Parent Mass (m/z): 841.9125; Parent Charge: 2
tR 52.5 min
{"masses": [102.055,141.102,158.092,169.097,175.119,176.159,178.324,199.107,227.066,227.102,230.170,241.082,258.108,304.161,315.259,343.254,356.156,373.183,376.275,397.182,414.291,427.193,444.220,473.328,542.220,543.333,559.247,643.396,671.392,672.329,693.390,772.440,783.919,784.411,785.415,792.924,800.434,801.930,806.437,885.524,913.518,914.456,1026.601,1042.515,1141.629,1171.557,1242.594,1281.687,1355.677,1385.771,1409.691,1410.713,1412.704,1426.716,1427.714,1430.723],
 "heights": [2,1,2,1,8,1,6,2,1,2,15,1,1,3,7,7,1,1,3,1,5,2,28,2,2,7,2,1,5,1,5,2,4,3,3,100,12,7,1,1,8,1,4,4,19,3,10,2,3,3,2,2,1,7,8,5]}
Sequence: (+229.16)-IAEQELLDAS(+79.97)ER
Confidence: firm
Modifications: a TMT 6/10/11-plex tag on the N-terminus and phosphorylation on S10
Intensity explained: 78%
Backbone bonds with an ion: 10 of 11
Residues the ladder does not order: A9-S10
Fragment assignments: imm(E) 102.055 | y1-NH3 158.092 | y1 175.119 | cleaved tag 230.170 | int(EQ) 258.108 | y2 304.161 | a1 315.259 | b1 343.254 | y3-H3PO4 373.183 | b2 414.291 | y4-H3PO4 444.220 | b3 543.333 | y5-H3PO4 559.247 | a4 643.396 | b4 671.392 | y6-H3PO4 672.329 | a5 772.440 | y7-H3PO4 785.415 | p-H3PO4 2+ 792.924 | b5 800.434 | a6 885.524 | b6 913.518 | y8-H3PO4 914.456 | b7 1026.601 | y9-H3PO4 1042.515 | b8 1141.629 | y10-H3PO4 1171.557 | y11-H3PO4 1242.594 | b10-H3PO4 1281.687

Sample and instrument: The sample originates from Mus musculus. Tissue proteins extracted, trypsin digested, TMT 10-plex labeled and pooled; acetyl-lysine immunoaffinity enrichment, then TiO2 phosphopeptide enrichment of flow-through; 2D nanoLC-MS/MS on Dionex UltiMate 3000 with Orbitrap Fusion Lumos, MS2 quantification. Digestion was done with trypsin. Measured on Orbitrap Fusion Lumos.